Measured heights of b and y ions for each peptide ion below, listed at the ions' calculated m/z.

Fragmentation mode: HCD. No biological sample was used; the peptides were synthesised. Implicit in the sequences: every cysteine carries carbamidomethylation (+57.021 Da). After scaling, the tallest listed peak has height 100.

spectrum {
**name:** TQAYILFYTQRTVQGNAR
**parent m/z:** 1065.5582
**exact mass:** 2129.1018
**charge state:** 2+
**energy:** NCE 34
peak,mass,RA %,annotation
1,301.151,100.0,b3
2,230.114,63.4,b2
3,464.214,52.2,b4
4,175.119,49.8,y1
5,577.298,21.8,b5
6,745.395,18.5,y7
7,647.337,10.5,y11^2
8,644.347,10.0,y6
9,417.220,9.8,y4
10,833.955,9.1,y14^2
11,545.279,7.9,y5
}

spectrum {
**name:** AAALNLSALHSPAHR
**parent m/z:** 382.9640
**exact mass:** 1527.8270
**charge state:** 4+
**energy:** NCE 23
peak,mass,RA %,annotation
1,488.260,100.0,y9^2
2,601.823,77.6,y11^2
3,383.215,44.8,y3
4,444.744,42.5,y8^2
5,544.802,32.6,y10^2
6,143.081,30.6,b2
7,352.683,24.2,y6^2
8,567.300,22.6,y5
9,480.268,22.4,y4
10,409.225,18.7,y7^2
11,214.119,14.5,b3
12,441.246,14.3,b5
13,658.365,11.8,y12^2
14,704.359,10.2,y6
15,325.842,8.8,y9^3
16,439.246,8.3,y12^3
17,327.203,6.1,b4
18,175.119,5.2,y1
19,554.330,4.5,b6
20,462.925,4.4,y13^3
21,312.178,3.8,y2
22,363.537,3.1,y10^3
23,401.551,2.7,y11^3
24,284.154,2.6,y5^2
25,240.638,2.3,y4^2
26,296.831,2.2,y8^3
27,817.443,2.0,y7
28,975.512,1.4,y9
29,486.604,1.1,y14^3
30,888.480,1.1,y8
31,693.884,1.1,y13^2
32,609.336,1.1,b13^2
33,273.152,1.0,y7^3
34,235.458,0.6,y6^3
35,525.291,0.4,b11^2
36,641.362,0.4,b7
37,156.593,0.1,y2^2
}

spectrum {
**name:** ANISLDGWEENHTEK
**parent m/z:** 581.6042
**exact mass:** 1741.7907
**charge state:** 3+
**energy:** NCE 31
peak,mass,RA %,annotation
1,186.087,100.0,b2
2,722.821,64.5,y12^2
3,886.390,52.2,y7
4,622.763,50.1,y10^2
5,565.249,43.9,y9^2
6,679.305,41.0,y11^2
7,1244.518,35.3,y10
8,1129.491,28.1,y9
9,757.348,26.6,y6
10,779.363,21.6,y13^2
11,377.203,15.8,y3
12,628.305,15.6,y5
13,514.262,13.1,y4
14,1072.469,12.4,y8
15,147.113,11.6,y1
16,536.738,8.9,y8^2
17,299.171,7.1,b3
18,276.155,4.9,y2
19,1357.602,4.3,y11
20,1444.634,3.6,y12
21,386.203,3.2,b4
22,379.177,2.1,y6^2
23,443.699,1.6,y7^2
24,836.384,1.6,y14^2
}

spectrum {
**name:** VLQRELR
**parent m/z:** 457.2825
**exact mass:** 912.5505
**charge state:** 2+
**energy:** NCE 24
peak,mass,RA %,annotation
1,288.203,100.0,y2
2,626.362,91.5,b5
3,175.119,28.1,y1
4,739.446,14.6,b6
5,213.160,7.5,b2
}

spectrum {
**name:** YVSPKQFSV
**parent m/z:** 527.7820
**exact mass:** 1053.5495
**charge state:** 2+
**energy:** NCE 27
peak,mass,RA %,annotation
1,792.425,100.0,y7
2,263.139,64.6,b2
3,705.393,33.4,y6
4,350.171,18.0,b3
5,205.118,17.6,y2
6,608.340,11.8,y5
7,396.716,11.1,y7^2
8,118.086,10.9,y1
9,850.446,7.9,b7
10,937.478,6.0,b8
11,891.493,5.7,y8
12,353.200,4.4,y6^2
13,703.377,3.8,b6
14,469.243,3.1,b8^2
15,480.245,3.0,y4
16,446.250,2.1,y8^2
17,352.187,1.9,y3
18,352.192,1.9,b6^2
19,425.727,0.9,b7^2
20,575.319,0.7,b5
21,447.224,0.5,b4
}

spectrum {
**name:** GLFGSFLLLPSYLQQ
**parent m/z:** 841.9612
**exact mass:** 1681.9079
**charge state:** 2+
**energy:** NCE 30
peak,mass,RA %,annotation
1,147.076,100.0,y1
2,735.367,93.3,y6
3,848.451,32.8,y7
4,275.135,26.7,y2
5,835.471,24.7,b8
6,722.387,16.7,b7
}